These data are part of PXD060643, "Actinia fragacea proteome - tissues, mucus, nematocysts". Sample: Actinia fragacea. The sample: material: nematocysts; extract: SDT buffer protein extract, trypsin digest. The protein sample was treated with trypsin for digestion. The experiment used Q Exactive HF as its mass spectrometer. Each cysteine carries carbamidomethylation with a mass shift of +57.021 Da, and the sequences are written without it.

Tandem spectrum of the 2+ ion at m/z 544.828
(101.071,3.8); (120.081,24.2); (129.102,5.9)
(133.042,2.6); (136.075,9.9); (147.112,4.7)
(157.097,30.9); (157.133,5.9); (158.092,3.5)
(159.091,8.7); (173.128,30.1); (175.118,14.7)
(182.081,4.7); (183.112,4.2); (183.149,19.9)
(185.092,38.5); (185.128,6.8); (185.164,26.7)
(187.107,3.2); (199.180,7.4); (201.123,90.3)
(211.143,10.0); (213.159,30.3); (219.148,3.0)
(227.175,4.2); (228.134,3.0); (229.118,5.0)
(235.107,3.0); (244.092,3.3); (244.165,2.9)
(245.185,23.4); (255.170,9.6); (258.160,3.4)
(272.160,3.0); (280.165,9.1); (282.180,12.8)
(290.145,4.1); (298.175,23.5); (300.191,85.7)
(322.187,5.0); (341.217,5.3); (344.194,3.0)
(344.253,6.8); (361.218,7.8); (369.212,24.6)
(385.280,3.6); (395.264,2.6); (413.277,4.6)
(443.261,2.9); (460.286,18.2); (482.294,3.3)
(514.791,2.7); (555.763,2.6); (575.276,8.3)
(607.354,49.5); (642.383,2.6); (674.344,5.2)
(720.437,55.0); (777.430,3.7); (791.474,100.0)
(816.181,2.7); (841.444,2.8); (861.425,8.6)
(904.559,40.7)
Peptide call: SPIALFVSVR
Conf.: high
Runners-up: none
Elemental formula: C51H85N13O13
Theoretical neutral mass: 1087.6390 Da
Explained intensity: 54%
Bond coverage: 7 of 9
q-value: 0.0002
Observed mass: 1087.641 Da
Assignments:
y7 791.474
y6 720.437
y5 607.354
y8 904.559
b2 185.092
a2 157.097
b4 369.212
immonium F 120.081
b3 298.175
internal PI-CO 183.149
y4 460.286
y1 175.118
internal PIA 282.180
internal PI 211.143
b3-H2O 280.165
y3 361.218
internal IA 185.128
internal IA-CO 157.133
a4 341.217
y1-NH3 158.092
b5 482.294
internal VS 187.107
y3-NH3 344.194
y4-NH3 443.261
internal PIAL 395.264